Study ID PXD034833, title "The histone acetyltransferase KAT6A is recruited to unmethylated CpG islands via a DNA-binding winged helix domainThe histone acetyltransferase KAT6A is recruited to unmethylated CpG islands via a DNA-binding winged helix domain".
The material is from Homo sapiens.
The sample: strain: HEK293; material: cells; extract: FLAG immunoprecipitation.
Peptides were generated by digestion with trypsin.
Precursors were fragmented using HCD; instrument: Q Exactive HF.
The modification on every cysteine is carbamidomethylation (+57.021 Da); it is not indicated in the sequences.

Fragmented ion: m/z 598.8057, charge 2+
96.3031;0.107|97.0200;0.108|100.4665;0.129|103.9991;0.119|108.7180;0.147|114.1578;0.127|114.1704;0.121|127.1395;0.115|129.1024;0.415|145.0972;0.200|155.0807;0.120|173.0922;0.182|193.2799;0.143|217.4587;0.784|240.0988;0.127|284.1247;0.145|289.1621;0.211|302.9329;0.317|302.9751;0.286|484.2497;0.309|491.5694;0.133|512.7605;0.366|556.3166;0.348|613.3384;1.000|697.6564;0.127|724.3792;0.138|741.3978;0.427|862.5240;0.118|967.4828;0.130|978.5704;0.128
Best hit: TAGPEQGPGLGGR (confidence 99%)
Chemical formula: C49H81N17O18 | Share of listed intensity explained: 50% | Backbone bonds with an ion: 6 of 12 | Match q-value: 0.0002 | Taxon: Homo sapiens | Neutral mass: 1195.597 Da
Annotation:
* 145.0972 = a2
* 155.0807 = b2-H2O
* 173.0922 = b2
* 284.1247 = internal-GPE
* 289.1621 = y3
* 484.2497 = y10++
* 512.7605 = y11++
* 556.3166 = y6
* 613.3384 = y7
* 724.3792 = y8-NH3
* 741.3978 = y8
* 967.4828 = y10